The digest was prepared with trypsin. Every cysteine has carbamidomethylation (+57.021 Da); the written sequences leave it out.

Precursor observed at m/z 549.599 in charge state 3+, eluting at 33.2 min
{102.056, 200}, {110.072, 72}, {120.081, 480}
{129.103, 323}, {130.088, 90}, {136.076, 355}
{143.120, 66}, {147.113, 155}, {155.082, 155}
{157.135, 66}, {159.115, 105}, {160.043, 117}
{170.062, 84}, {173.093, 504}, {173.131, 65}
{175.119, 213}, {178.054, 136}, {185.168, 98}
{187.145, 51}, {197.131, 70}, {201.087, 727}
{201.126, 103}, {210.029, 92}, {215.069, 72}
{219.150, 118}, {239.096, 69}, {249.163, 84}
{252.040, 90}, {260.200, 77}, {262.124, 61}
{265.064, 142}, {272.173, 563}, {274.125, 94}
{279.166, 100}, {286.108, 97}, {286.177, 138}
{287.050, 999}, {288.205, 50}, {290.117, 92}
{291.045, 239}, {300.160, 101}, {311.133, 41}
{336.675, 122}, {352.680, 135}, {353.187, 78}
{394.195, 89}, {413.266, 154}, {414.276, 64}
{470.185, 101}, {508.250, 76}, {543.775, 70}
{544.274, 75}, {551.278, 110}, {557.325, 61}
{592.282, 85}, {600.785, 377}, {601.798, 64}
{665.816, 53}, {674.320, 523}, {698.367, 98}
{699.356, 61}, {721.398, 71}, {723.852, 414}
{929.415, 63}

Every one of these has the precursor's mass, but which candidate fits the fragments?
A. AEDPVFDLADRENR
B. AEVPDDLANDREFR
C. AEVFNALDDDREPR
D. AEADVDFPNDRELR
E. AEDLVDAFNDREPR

C fits best. How many b and y ions does each candidate match? 3 for A, 5 for B, 12 for C, 4 for D and 7 for E.

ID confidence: very strong
Peak annotations: b2 = 201.087 | y2 = 272.173 | y11²⁺ = 674.320 | a2 = 173.093 | Imm-F = 120.081 | y12²⁺ = 723.852 | y10²⁺ = 600.785 | y1 = 175.119 | Imm-E = 102.056 | y5²⁺ = 336.675 | b3 = 300.160 | y4²⁺ = 279.166 | y6²⁺ = 394.195 | y10-NH3²⁺ = 592.282 | y8²⁺ = 508.250 | y4 = 557.325 | y11-NH3²⁺ = 665.816